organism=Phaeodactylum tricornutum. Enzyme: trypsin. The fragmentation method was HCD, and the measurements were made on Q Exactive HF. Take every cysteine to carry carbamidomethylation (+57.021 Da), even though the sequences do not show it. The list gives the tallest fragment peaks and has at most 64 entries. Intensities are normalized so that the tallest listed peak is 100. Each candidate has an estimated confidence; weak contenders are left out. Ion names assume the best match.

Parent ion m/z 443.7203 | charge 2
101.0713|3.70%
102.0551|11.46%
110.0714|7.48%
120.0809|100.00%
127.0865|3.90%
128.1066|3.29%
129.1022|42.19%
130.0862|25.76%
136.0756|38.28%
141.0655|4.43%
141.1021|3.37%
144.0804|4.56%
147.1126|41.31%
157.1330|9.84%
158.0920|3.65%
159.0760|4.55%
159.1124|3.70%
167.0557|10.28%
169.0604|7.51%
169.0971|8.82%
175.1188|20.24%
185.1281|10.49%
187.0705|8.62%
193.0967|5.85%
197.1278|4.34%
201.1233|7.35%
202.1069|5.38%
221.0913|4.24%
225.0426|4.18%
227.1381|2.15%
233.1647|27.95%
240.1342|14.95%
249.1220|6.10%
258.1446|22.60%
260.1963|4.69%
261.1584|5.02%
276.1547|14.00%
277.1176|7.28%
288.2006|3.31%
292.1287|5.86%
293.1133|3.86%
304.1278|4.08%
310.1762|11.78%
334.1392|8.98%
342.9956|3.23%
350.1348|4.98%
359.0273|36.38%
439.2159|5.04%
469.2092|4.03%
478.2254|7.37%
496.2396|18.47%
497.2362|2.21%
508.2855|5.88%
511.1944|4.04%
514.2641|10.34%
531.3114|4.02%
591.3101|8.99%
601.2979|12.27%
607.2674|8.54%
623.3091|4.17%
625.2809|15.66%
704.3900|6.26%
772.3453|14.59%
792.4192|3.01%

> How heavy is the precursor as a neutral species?
The expression (m/z − 1.00728) × 2 evaluates to 885.426 Da.

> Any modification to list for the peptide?
Nope.

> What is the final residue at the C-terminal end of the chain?
K = lysine.

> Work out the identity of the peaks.
- y1 +K, 147.11
- y2 +Y, 310.18
- y4 +GF, 514.26
- y5 +S, 601.30
- b2 +EG, 187.07
- y1-H2O, 129.10
- y1-NH3, 130.09
- y4-NH3, 497.24
- y4-NH3²⁺, 249.12
- b2-H2O, 169.06
- a1, 102.06
- a2, 159.08
- a3, 258.14
- internal SGF, 292.13
- Imm-F, 120.08
- Imm-Y, 136.08

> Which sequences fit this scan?
EGVSGFYK [confident, 99%]

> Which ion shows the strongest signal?
m/z 120.0809 represents Imm-F, namely the immonium ion of phenylalanine.

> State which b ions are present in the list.
b2.

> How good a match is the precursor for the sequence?
By calculation the m/z is 443.7189, which means an error of +3.2 ppm.

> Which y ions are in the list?
y1, y2, y4 and y5.